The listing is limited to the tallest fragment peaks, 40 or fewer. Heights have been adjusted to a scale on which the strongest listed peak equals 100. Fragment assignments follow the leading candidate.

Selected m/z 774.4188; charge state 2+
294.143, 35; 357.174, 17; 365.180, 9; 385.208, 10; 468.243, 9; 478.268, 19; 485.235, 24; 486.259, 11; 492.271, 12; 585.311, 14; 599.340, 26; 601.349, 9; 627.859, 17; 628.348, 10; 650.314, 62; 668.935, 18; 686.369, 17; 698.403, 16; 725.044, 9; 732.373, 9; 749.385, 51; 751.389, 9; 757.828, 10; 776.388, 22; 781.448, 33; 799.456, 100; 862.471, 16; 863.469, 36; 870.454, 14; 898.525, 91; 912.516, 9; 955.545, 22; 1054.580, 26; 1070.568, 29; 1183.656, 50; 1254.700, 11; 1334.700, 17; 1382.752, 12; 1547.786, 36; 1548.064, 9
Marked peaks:
294.143  y(2)
365.180  y(3)
478.268  y(4)
650.314  y(6)
749.385  y(7)
862.471  y(8)
385.208  b(4)
686.369  b(6)
799.456  b(7)
898.525  b(8)
955.545  b(9)
1070.568  b(10)
1183.656  b(11)
1254.700  b(12)
627.859  b(12)(2+)
1382.752  b(13)
781.448  b(7)-H2O
357.174  internal GDLA
486.259  internal PSSK(+86.04)
599.340  internal PSSK(+86.04)I
Possible identities:
  VTPSSK(+86.04)IVGDLAQF (90%)
PTMs: hydroxyisobutyrylation on K6 | Molecular formula: C70H114N16O23 | Share of listed intensity explained: 67% | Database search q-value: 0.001 | Observed mass: 1546.823 Da | Order taken from the database: V1-S4, S5-K6

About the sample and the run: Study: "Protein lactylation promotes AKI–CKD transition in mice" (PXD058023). Sample source (organism): Mus musculus. Conditions of this sample: material: kidney. The digest was prepared with trypsin. The experiment used timsTOF Pro as its mass spectrometer. Fragments with a clear isotope pattern were recalculated as singly charged ions.